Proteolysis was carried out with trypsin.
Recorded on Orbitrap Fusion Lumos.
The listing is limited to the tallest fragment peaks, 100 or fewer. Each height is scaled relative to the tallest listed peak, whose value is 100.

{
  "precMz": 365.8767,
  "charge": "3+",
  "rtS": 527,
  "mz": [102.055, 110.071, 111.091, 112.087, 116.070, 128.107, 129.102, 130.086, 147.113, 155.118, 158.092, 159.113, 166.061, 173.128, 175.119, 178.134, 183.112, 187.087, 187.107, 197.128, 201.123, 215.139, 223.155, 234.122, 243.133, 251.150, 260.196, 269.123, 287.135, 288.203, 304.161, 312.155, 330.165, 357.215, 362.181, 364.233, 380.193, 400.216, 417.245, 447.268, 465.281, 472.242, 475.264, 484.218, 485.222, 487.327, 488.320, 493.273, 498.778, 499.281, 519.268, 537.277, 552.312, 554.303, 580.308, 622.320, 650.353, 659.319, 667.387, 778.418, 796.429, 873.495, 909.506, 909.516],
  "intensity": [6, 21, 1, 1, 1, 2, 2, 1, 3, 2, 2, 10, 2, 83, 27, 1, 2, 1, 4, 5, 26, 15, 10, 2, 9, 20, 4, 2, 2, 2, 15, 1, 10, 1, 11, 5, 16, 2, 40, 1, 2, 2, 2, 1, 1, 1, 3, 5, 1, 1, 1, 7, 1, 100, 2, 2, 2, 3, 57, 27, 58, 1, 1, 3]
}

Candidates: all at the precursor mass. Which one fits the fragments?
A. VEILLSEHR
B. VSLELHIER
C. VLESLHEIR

The answer is B.

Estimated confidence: 0.99
Explained peaks:
m/z 175.119: y1+ +R
m/z 304.161: y2+ +E
m/z 417.245: y3+ +I
m/z 554.303: y4+ +H
m/z 667.387: y5+ +L
m/z 796.429: y6+ +E
m/z 909.516: y7+ +L
m/z 498.778: y8++ +S
m/z 187.107: b2+ +VS
m/z 158.092: y1-NH3+
m/z 287.135: y2-NH3+
m/z 400.216: y3-NH3+
m/z 537.277: y4-NH3+
m/z 778.418: y6-H2O+
m/z 159.113: a2+
m/z 173.128: int(SL-CO)
m/z 183.112: int(SL-H2O)
m/z 201.123: int(SL)
m/z 215.139: int(LE-CO)
m/z 223.155: int(LH-CO)
m/z 243.133: int(LE)
m/z 251.150: int(LH)
m/z 312.155: int(SLE-H2O)
m/z 330.165: int(SLE)
m/z 362.181: int(ELH-H2O)
m/z 364.233: int(LHI)
m/z 380.193: int(ELH)
m/z 493.273: int(LELH)
m/z 102.055: immonium E
m/z 110.071: immonium H
m/z 112.087: immonium R-NH3
m/z 499.281: y8++ isotope